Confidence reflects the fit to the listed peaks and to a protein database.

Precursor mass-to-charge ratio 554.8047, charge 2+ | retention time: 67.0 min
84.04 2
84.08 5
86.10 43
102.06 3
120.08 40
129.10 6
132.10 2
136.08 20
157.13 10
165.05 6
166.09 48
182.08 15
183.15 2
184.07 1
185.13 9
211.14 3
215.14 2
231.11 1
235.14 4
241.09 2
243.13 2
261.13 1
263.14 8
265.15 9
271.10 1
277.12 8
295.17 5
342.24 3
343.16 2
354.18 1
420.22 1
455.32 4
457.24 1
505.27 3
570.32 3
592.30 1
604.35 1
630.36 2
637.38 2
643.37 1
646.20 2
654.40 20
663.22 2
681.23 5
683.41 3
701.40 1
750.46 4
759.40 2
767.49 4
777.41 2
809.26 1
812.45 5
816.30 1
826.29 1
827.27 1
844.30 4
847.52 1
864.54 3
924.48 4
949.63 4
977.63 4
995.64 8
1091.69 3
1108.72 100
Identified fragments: 166.09 -> y1, 505.27 -> y4, 592.30 -> y5, 777.41 -> y7, 924.48 -> y8, 185.13 -> b2, 604.35 -> b6, 701.40 -> b7, 277.12 -> y2-H2O, 759.40 -> y7-H2O, 157.13 -> a2, 420.22 -> int. FGKS, 84.04 -> imm(E-H2O), 84.08 -> imm(K-NH3), 86.10 -> imm(L/I), 102.06 -> imm(E), 120.08 -> imm(F)
ID: IAFGKSPIEF
Match confidence: 0.99
PTMs: none | Formula: C54H81N11O14 | Theoretical neutral mass: 1107.5964 Da | Error: -1.4 ppm | Bond coverage: 6 of 9 | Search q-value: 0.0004 | Source protein: Lanosterol 14-alpha demethylase (CYP51A1, Q16850) | Location: 81-90 | Organism: Homo sapiens | Observed mass: 1107.595 Da

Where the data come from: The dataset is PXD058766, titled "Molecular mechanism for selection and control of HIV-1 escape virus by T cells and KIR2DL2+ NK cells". The study covers Homo sapiens and Human immunodeficiency virus 1. The sample: strain: CD4.221-C*12:02; material: B lymphoblastoid cells; treatment: HIV-1 NL4-3 PolV472A infection; genotype: virus Pol V472A mutant; time: 3 days post infection; extract: HLA class I peptides (W6/32 immunoprecipitation); fraction: even fraction pool. No protease digestion was performed before the peptides were measured. Acquisition was done on Q Exactive HF.